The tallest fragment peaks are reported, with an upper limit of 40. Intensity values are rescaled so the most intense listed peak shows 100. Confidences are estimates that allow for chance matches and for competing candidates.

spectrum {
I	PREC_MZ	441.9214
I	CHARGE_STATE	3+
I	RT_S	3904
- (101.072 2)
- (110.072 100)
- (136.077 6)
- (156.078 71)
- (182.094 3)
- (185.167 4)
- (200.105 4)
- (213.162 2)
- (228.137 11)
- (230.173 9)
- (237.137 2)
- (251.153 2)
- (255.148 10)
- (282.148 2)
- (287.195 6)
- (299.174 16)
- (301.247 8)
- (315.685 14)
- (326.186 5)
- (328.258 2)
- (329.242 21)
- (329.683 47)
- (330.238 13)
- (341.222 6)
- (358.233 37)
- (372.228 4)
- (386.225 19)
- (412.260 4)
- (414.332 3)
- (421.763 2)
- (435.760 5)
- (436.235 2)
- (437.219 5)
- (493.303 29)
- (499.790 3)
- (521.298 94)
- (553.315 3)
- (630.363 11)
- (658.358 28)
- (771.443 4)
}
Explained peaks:
immonium Q: 101.07
immonium H: 110.07
immonium Y: 136.08
y1: 156.08
internal LV-CO: 185.17
internal QA: 200.11
internal LV: 213.16
internal VQ: 228.14
whole tag: 230.17
y2-H2O: 237.14
internal HL: 251.15
y2: 255.15
b1: 287.20
internal VQA: 299.17
y3: 326.19
b4 2+: 329.68
a2: 330.24
internal LVQ: 341.22
b2: 358.23
b5 2+: 386.23
internal LVQA: 412.26
b6 2+: 435.76
y4-H2O: 436.24
y4-NH3: 437.22
a3: 493.30
b7 2+: 499.79
b3: 521.30
y5: 553.32
a4: 630.36
b4: 658.36
b5: 771.44
Candidates, best first:
  [TMT6plex]-GAYHLVQAVH (confidence 99%)
PTMs: a TMT 6/10/11-plex tag on the N-terminus | Theoretical neutral mass: 1322.7298 Da | Precursor mass error: +9.5 ppm | Share of listed intensity explained: 91% | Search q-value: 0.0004 | Protein's organism: Desulfitobacterium hafniense | Precursor neutral mass: 1322.742 Da | Specificity: one end was not made by the enzyme

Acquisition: The sample was obtained from Desulfitobacterium hafniense DCB-2. Sample conditions: strain: DCB-2; material: cells; extract: OFF-Gel peptide fraction; fraction: 10. Cleavage enzyme: trypsin. Instrument = Orbitrap Fusion Lumos; fragmentation = HCD.